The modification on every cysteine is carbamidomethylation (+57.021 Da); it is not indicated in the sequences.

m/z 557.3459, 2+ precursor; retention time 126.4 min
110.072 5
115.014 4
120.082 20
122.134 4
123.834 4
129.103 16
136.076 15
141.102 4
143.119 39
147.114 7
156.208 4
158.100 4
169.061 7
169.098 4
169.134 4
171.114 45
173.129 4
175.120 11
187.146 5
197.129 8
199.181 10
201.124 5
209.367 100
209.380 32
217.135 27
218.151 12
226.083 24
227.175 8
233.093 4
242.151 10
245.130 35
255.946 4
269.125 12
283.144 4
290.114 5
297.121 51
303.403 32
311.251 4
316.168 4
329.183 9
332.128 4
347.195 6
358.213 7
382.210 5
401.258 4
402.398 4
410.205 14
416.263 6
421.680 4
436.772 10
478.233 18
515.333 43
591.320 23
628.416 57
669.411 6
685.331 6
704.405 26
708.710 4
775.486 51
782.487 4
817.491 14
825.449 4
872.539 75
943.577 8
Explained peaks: y1 = 175.120, y3 = 416.263, y4 = 515.333, y5 = 628.416, y6 = 775.486, y7 = 872.539, y7(2+) = 436.772, y8 = 943.577, b2 = 171.114, b3 = 242.151, a2 = 143.119, internal APF = 316.168, internal PFI = 358.213, imm. F = 120.082
Top candidate: GLAPFIVQLR, confident, 99%
Modified residues: none
Theoretical neutral mass: 1112.6706 Da
Intensity explained: 38%
Cleavages seen: 7 of 9
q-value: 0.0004
From protein: Acyl-coenzyme A oxidase 1 (Acox1, Q7KML2)
Protein's organism: Drosophila melanogaster
Precursor neutral mass: 1112.677 Da

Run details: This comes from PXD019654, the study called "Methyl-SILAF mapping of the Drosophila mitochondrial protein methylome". Organism(s): Drosophila melanogaster. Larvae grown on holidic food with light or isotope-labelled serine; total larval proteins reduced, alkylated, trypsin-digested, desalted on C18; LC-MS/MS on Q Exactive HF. For digestion, trypsin was used. Fragmented by HCD.